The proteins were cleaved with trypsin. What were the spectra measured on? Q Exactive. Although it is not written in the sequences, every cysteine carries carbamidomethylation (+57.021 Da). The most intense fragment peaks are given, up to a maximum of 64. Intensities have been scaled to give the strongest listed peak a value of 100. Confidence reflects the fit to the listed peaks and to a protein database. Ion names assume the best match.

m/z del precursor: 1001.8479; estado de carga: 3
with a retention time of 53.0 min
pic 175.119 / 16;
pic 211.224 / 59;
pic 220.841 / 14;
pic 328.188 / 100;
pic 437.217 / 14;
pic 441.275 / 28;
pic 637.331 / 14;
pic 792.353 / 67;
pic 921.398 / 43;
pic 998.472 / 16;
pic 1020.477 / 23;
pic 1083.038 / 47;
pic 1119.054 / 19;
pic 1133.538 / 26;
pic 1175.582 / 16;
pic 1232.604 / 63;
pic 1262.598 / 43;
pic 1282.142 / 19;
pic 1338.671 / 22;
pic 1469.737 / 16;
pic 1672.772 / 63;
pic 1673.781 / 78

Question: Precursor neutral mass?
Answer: The neutral mass is 3002.522 Da, from (m/z − 1.00728) × 3.

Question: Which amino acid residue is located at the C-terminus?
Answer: The residue is arginine (R).

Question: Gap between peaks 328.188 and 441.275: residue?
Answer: Delta = 113.087; match: leucine or isoleucine (L/I) (residue mass 113.084).

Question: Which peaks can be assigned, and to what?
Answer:
mz,ion
175.119,y1
328.188,b3
437.217,y3
441.275,b4
792.353,y6
921.398,y7
1020.477,y8
1083.038,y19++
1133.538,y9
1175.582,y21++
1232.604,y22++
1262.598,y10
1282.142,y23++
1338.671,y24++
1672.772,y14
1673.781,y14 13C

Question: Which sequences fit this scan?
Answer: VDILVNNAGIGHKPQNAELVEPEEFDR [secure, 99%]

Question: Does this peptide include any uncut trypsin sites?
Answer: No, none.

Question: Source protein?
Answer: Oxidoreductase, short-chain dehydrogenase/reductase family (BruAb2_0953, Q576U9), residues 80 to 106.